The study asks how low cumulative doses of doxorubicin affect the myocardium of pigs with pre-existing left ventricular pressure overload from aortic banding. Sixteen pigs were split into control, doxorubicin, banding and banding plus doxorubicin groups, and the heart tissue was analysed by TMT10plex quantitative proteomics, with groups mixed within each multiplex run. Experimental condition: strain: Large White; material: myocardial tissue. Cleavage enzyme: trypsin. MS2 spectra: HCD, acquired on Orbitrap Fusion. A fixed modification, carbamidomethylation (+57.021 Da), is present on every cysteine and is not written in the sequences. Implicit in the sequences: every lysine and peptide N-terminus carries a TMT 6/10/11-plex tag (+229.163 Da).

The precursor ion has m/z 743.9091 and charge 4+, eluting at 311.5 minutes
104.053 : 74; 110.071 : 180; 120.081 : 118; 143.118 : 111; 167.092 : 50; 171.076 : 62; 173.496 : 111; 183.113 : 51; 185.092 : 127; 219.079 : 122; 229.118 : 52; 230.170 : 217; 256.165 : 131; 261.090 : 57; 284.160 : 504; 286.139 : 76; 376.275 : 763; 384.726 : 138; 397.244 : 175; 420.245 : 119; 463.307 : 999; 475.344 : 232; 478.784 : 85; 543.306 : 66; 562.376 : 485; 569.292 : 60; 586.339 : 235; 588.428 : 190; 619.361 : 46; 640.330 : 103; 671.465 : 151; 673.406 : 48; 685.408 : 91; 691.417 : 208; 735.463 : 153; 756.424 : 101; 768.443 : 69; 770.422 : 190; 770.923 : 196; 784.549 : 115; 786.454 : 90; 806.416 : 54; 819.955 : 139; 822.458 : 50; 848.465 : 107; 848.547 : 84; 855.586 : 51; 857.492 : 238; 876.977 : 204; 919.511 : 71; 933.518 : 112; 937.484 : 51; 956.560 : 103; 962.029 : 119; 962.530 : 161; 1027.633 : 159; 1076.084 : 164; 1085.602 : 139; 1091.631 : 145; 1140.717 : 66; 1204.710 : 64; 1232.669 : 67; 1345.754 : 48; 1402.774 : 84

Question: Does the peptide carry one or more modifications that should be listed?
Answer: None.

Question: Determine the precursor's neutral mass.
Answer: It comes to 2971.607 Da, via (m/z − 1.00728) × 4.

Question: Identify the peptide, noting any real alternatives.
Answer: LGADVTAVEFLGHVGGIGIDMEVSK (confidence 0.99)

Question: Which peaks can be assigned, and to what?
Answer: 104.053 is imm(M), 110.071 is imm(H), 120.081 is imm(F), 229.118 is internal VE, 230.170 is whole tag, 261.090 is internal ME, 286.139 is internal ADV, 376.275 is y1, 463.307 is y2, 562.376 is y3, 586.339 is b4, 673.406 is y4-H2O, 685.408 is b5, 691.417 is y4, 768.443 is b6-H2O, 770.422 is b13²⁺, 770.923 is b13²⁺ 13C, 786.454 is b6, 819.955 is b14²⁺, 822.458 is y5, 848.465 is b15²⁺, 857.492 is b7, 876.977 is b16²⁺, 933.518 is b17²⁺, 937.484 is y6, 956.560 is b8, 962.029 is b18²⁺, 962.530 is b18²⁺ 13C, 1076.084 is b20²⁺, 1085.602 is b9, 1232.669 is b10, 1345.754 is b11, 1402.774 is b12

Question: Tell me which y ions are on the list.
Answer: y1, y2, y3, y4, y5 and y6.

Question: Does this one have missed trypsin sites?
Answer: Missed cleavages: none.

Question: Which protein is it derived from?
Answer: Dihydrolipoyl dehydrogenase (A0A8D1KVU4), residues 235 to 259; the same sequence is also encoded elsewhere (other genes: 5).

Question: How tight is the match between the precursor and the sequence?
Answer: m/z (calc) = 743.9096; error = -0.7 ppm.